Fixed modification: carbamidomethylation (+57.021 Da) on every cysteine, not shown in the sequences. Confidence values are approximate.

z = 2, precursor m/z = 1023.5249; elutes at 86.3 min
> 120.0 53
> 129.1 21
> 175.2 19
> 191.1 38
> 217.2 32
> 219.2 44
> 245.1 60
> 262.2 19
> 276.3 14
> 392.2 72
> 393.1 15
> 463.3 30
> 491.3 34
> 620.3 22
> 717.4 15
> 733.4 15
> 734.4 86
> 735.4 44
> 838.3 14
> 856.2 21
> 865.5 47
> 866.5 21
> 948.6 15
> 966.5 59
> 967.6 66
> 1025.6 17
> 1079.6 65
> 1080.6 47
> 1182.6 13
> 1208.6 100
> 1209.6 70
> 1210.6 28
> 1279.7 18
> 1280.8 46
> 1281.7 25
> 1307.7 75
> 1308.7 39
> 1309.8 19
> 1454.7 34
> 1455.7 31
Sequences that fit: {"AFQ[+0.9840]PFFVELTMPYSVIR": "very likely, 90%"}
Mods: deamidation on Q3
Monoisotopic mass: 2045.0332 Da
Precursor mass error: +1.0 ppm
Share of listed intensity explained: 58%
Bonds covered: 9 of 16
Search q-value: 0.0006
Precursor neutral mass: 2045.035 Da
Stretches of unproven order: A1-F2, Q3-F5, P12-I16
Assignments:
120.0 imm F
175.2 y1
191.1 a2
219.2 b2
620.3 y5-NH3
717.4 y6-NH3
734.4 y6
735.4 y6 13C
838.3 b7
865.5 y7
866.5 y7 13C
966.5 y8
1079.6 y9
1208.6 y10
1209.6 y10 13C
1307.7 y11
1308.7 y11 13C
1454.7 y12
1455.7 y12 13C

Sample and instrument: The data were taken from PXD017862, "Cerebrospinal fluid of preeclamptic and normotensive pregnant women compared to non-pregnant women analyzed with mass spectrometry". Sample species: Homo sapiens. Experimental condition: material: cerebrospinal fluid; clinical group: non-pregnant. The digest was prepared with trypsin. Precursors were fragmented using HCD; instrument: Orbitrap Fusion Lumos. Fragment tolerance: 0.5 m/z.